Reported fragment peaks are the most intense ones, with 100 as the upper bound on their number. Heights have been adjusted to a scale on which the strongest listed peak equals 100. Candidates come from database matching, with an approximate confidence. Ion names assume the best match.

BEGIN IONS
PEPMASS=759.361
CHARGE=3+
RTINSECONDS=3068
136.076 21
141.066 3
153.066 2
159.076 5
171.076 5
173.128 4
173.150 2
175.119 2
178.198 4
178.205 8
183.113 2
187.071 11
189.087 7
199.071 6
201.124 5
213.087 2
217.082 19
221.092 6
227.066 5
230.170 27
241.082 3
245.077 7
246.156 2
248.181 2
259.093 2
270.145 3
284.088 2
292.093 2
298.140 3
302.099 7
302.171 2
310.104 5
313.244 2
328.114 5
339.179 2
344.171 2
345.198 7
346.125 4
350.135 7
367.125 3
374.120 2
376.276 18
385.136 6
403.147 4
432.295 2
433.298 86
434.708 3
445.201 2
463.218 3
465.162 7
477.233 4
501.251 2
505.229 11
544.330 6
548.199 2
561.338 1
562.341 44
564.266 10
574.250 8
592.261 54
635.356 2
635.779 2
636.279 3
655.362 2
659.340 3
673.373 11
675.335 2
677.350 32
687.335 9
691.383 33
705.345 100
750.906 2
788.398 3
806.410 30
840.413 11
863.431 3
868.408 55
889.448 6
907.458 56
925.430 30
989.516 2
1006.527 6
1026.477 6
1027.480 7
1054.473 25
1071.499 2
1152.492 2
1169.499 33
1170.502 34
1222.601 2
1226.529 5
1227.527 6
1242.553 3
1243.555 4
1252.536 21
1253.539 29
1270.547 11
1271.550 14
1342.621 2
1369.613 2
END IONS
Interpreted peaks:
| m/z | ion |
|---|---|
| 376.276 | y1+ +K[TMT6plex] |
| 433.298 | y2+ +G |
| 562.341 | y3+ +E |
| 691.383 | y4+ +E |
| 806.410 | y5+ +D |
| 907.458 | y6+ +T |
| 1006.527 | y7+ +V |
| 1222.601 | y9+ +DT |
| 345.198 | b1+ +[TMT6plex]-D |
| 505.229 | b2+ +C[Carbamidomethyl] |
| 592.261 | b3+ +S |
| 705.345 | b4+ +I |
| 868.408 | b5+ +Y |
| 925.430 | b6+ +G |
| 1054.473 | b7+ +E |
| 1169.499 | b8+ +D |
| 1270.547 | b9+ +T |
| 1369.613 | b10+ +V |
| 544.330 | y3-H2O+ |
| 673.373 | y4-H2O+ |
| 788.398 | y5-H2O+ |
| 889.448 | y6-H2O+ |
| 574.250 | b3-H2O+ |
| 687.335 | b4-H2O+ |
| 1252.536 | b9-H2O+ |
| 477.233 | a2+ |
| 564.266 | a3+ |
| 677.350 | a4+ |
| 840.413 | a5+ |
| 1026.477 | a7+ |
| 1242.553 | a9+ |
| 159.076 | internal-GE-CO |
| 173.128 | internal-SI-CO |
| 183.113 | internal-SI-H2O |
| 187.071 | internal-GE |
| 189.087 | internal-DT-CO |
| 199.071 | internal-DT-H2O |
| 201.124 | internal-SI |
| 217.082 | internal-DT |
| 221.092 | internal-YG |
| 227.066 | internal-ED-H2O |
| 241.082 | internal-EE-H2O |
| 245.077 | internal-ED |
| 259.093 | internal-EE |
| 284.088 | internal-GED-H2O |
| 302.099 | internal-GED |
| 302.171 | internal-TVT |
| 328.114 | internal-EDT-H2O |
| 346.125 | internal-EDT |
| 350.135 | internal-YGE |
| 374.120 | internal-DEE |
| 403.147 | internal-GEDT |
| 463.218 | internal-IYGE |
| 465.162 | internal-YGED |
| 136.076 | imm. Y |
| 230.170 | whole tag |
| 1027.480 | a7+ iso1 |
| 1170.502 | b8+ iso1 |
| 1243.555 | a9+ iso1 |
| 1253.539 | b9-H2O+ iso1 |
| 1271.550 | b9+ iso1 |
Putative peptide: [TMT6plex]-DC[Carbamidomethyl]SIYGEDTVTDEEGK[TMT6plex] - 99%
Modified residues: a TMT 6/10/11-plex tag on the N-terminus, carbamidomethylation on C2 and a TMT 6/10/11-plex tag on K16 | Molecular formula: C89[13C]8H152N20[15N]2O38S | Monoisotopic mass: 2275.0568 Da | Intensity explained: 90% | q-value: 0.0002 | Protein's organism: Mus musculus | Precursor neutral mass: 2275.061 Da

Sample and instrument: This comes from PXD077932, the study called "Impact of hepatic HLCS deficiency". The sample was sourced from Mus musculus. Digestion enzyme: trypsin. Instrument: Orbitrap Fusion Lumos, HCD.